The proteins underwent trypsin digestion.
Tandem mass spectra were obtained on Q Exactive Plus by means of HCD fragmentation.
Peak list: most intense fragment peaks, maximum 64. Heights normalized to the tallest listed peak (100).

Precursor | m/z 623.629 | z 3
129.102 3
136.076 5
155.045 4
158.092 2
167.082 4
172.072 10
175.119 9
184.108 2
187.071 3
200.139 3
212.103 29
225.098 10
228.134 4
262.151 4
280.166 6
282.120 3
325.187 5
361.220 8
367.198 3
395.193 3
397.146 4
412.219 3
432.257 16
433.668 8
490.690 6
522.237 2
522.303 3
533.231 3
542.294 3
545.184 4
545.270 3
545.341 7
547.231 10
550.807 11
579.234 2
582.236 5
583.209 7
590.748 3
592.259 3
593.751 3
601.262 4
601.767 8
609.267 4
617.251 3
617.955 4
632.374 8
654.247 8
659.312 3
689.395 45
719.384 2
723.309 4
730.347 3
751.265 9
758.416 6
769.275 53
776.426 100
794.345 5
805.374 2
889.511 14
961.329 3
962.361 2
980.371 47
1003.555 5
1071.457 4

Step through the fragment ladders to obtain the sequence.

The precursor ion at m/z 623.629 carries charge 3+, so its neutral mass is 1867.865 Da.

From the C-terminus, the y series, with water plus one proton (19.018) as its origin:
y1 175.119: +156.101 = R
y2 262.151: +87.032 = S
y3 361.220: +99.069 = V
y4 432.257: +71.037 = A
y5 545.341: +113.084 = L/I
y6 632.374: +87.033 = S
y7 689.395: +57.021 = G
y8 776.426: +87.031 = S
y9 889.511: +113.085 = L/I
y10 1003.555: +114.044 = N
Delta mass, final y ion to intact peptide (MH+): 865.32 = a stretch that the mass alone does not identify

b series, reading in from the N-terminus, initial value a proton (1.007):
b2 225.098: +224.091 = possibly H + S
b3 282.120: +57.022 = G
b4 397.146: +115.026 = D
b 583.209: +186.063 = possibly W, or A + D, or E + G
b 654.247: +71.038 = A
b 769.275: +115.028 = D
b 980.371: +211.096 = possibly N + P

Joining the ladders at b 769.275 and y 1003.555: 97.05 = P

Reading, N- to C-terminus: (224.091 Da)GD(186.063 Da)ADPNLSGSLAVSR (unresolved stretches are given as masses). Read L as L or I.

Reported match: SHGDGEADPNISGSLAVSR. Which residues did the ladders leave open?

224.091: SH, 224.091 by calculation
186.063: GE, 186.064 by calculation
The peptide's calculated mass is 1867.866 Da.

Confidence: confident
Identified fragments: 776.426 = y8, 769.275 = b8, 980.371 = b10, 689.395 = y7, 212.103 = PN internal, 432.257 = y4, 889.511 = y9, 550.807 = y11 2+, 225.098 = b2, 547.231 = b11 2+, 175.119 = y1, 751.265 = b8-H2O, 654.247 = b7, 361.220 = y3, 632.374 = y6, 433.668 = b9 2+, 545.341 = y5, 583.209 = b6, 758.416 = y8-H2O, 490.690 = b10 2+, 1003.555 = y10, 325.187 = PNI internal, 582.236 = b12-NH3 2+, 228.134 = NI internal, 397.146 = b4, 262.151 = y2, 617.955 = parent-NH3 3+, 542.294 = y11-NH3 2+, 200.139 = NI-CO internal, 187.071 = GE internal, 412.219 = PNIS internal, 282.120 = b3, 590.748 = b12 2+, 184.108 = PN-CO internal, 158.092 = y1-NH3, 962.361 = b10-H2O